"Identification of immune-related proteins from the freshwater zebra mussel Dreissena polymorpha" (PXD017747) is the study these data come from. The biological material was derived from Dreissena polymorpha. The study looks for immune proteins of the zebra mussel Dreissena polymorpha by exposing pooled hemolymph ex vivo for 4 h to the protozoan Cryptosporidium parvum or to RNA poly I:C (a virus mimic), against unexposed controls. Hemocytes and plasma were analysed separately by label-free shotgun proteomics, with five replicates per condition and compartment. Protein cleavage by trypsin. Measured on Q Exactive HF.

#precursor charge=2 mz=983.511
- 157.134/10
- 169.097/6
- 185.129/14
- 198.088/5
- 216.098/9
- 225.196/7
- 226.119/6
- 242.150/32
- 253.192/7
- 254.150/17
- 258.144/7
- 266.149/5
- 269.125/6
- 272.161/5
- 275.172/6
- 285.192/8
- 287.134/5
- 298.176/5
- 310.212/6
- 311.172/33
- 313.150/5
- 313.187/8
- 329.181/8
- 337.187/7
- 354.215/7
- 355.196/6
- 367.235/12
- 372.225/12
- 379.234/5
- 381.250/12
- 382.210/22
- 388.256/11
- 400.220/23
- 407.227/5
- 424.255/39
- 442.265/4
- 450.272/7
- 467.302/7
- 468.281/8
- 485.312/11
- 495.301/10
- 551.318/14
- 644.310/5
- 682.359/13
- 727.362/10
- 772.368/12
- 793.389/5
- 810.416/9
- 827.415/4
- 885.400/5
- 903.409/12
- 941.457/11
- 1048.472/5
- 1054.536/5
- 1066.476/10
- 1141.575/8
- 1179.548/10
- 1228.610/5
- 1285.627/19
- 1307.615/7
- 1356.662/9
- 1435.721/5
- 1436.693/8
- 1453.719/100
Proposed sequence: ALGASLPAGSSLMQMYLQK
ID confidence: 99%
Chemical formula: C86H144N22O26S2; Calculated mass: 1965.0064 Da; Bond coverage: 16 of 18; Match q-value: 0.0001; Source protein: Vitellogenin domain-containing protein (DPMN_192633, A0A9D4BFA6); Protein's organism: Dreissena polymorpha; Neutral mass: 1965.007 Da
Labelled peaks: [(275.172, "y2"), (388.256, "y3"), (551.318, "y4"), (682.359, "y5"), (810.416, "y6"), (941.457, "y7"), (1054.536, "y8"), (1141.575, "y9"), (1228.610, "y10"), (1285.627, "y11"), (1356.662, "y12"), (1453.719, "y13"), (727.362, "y13(2+)"), (827.415, "y15(2+)"), (185.129, "b2"), (242.150, "b3"), (313.187, "b4"), (400.220, "b5"), (258.144, "y2-NH3"), (793.389, "y6-NH3"), (1436.693, "y13-NH3"), (382.210, "b5-H2O"), (157.134, "a2"), (285.192, "a4"), (372.225, "a5"), (169.097, "int PA"), (198.088, "int GAS-H2O"), (216.098, "int GAS"), (226.119, "int PAG"), (254.150, "int ASL-H2O"), (272.161, "int ASL"), (298.176, "int SLP"), (313.150, "int PAGS"), (329.181, "int LGAS")]